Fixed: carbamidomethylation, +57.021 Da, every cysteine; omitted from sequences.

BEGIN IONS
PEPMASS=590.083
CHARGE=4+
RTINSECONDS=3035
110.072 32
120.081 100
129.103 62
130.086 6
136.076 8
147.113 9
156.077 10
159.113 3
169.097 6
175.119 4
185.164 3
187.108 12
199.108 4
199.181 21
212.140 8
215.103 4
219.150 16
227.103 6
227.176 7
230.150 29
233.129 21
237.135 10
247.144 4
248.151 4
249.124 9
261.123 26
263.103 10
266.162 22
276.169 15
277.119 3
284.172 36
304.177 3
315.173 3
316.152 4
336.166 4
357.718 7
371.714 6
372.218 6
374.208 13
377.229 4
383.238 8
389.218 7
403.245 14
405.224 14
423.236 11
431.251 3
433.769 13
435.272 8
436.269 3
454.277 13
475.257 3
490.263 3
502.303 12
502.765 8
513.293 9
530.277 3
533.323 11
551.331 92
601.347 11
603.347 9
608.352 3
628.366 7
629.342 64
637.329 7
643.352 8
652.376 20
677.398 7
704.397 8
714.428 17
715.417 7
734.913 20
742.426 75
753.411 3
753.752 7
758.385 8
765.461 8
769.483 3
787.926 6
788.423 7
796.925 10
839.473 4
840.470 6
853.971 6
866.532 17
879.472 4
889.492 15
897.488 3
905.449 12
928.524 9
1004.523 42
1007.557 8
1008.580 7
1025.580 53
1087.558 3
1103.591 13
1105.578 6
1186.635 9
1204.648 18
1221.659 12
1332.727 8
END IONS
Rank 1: VFRPELFDVTKPYITPAVHK, probability 0.99
Modified residues: none
Theoretical neutral mass: 2356.2943 Da
Backbone bonds with an ion: 18 of 19
Measured neutral mass: 2356.303 Da
Peak assignments: 110.072 -> immonium H, 120.081 -> immonium F, 129.103 -> y1-18, 130.086 -> y1-17, 136.076 -> immonium Y, 147.113 -> y1, 169.097 -> PA internal, 187.108 -> DV-28 internal, 199.108 -> TP internal, 212.140 -> TK-18 internal, 215.103 -> DV internal, 219.150 -> a2, 227.103 -> PE internal, 230.150 -> TK internal, 233.129 -> PY-28 internal, 237.135 -> VH internal, 247.144 -> b2, 261.123 -> PY internal, 263.103 -> FD internal, 266.162 -> y2-18, 276.169 -> y5(2+), 284.172 -> y2, 304.177 -> FR internal, 315.173 -> b5(2+), 316.152 -> DVT internal, 371.714 -> b6(2+), 374.208 -> PYI internal, 383.238 -> y3, 389.218 -> KPY internal, 403.245 -> b3, 405.224 -> PAVH internal, 436.269 -> y4-18, 454.277 -> y4, 475.257 -> LFDV internal, 490.263 -> TKPY internal, 502.303 -> KPYI internal, 502.765 -> b8(2+), 513.293 -> y9(2+), 551.331 -> y5, 601.347 -> a5, 629.342 -> b5, 652.376 -> y6, 677.398 -> y12(2+), 704.397 -> y18(3+), 714.428 -> a6, 734.913 -> y13(2+), 742.426 -> b6, 753.411 -> y19(3+), 753.752 -> y19(3+) isotope, 765.461 -> y7, 787.926 -> b13-18(2+), 788.423 -> b13-17(2+), 796.925 -> b13(2+), 889.492 -> b7, 928.524 -> y8, 1004.523 -> b8, 1007.557 -> y9-18, 1025.580 -> y9, 1103.591 -> b9, 1186.635 -> b10-18, 1204.648 -> b10, 1332.727 -> b11

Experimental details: Sample source (organism): Homo sapiens. For these spectra the fragmentation method was HCD.